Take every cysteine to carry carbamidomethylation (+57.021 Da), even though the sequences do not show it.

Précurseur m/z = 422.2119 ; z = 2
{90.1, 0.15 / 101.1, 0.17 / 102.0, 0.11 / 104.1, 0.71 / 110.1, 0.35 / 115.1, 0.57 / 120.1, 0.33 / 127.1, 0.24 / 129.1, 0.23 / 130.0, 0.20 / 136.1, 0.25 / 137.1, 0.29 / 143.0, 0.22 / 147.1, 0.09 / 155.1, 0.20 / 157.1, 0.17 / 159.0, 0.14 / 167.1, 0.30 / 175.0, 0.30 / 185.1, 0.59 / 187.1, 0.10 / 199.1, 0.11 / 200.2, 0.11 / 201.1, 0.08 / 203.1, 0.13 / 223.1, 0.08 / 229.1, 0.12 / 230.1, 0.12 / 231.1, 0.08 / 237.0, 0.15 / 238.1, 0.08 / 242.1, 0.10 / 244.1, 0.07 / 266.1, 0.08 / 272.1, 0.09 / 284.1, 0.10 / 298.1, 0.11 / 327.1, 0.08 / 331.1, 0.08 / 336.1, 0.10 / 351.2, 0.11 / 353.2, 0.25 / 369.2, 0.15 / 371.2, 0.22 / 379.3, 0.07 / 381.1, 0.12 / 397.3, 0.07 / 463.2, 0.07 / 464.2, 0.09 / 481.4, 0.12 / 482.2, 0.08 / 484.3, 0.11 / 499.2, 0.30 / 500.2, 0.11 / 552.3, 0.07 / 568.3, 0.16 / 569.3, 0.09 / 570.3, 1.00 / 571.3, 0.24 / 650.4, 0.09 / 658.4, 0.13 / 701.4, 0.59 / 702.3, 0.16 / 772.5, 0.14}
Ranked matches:
* AAMAQWR[+10.0083] (confident)
PTMs: a heavy SILAC label on R7; Molecular formula: C30[13C]6H56N8[15N]4O9S; Calculated mass: 842.4097 Da; Matched intensity: 48%; Bond coverage: 6 of 6; Protein match: ATP-dependent RNA helicase DDX54 (DDX54, Q8TDD1); Residues: 15-21; Organism: Homo sapiens; Measured neutral mass: 842.409 Da; Order not shown by the fragments: none
Assignments: 104.1 imm(M); 115.1 a2+; 143.0 b2+; 159.0 imm(W); 167.1 y1-H2O+; 185.1 y1+; 327.1 b4-H2O+; 351.2 y5++; 353.2 y2-H2O+; 371.2 y2+; 499.2 y3+; 500.2 y3+ M+1; 552.3 y4-H2O+; 570.3 y4+; 571.3 y4+ M+1; 701.4 y5+; 702.3 y5+ M+1; 772.5 y6+

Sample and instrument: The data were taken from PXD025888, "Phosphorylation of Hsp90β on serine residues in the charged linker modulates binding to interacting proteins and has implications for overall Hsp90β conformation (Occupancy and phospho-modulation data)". Organism: Homo sapiens. MS used: Orbitrap Fusion. Expect fragment mass errors of up to 0.5 m/z.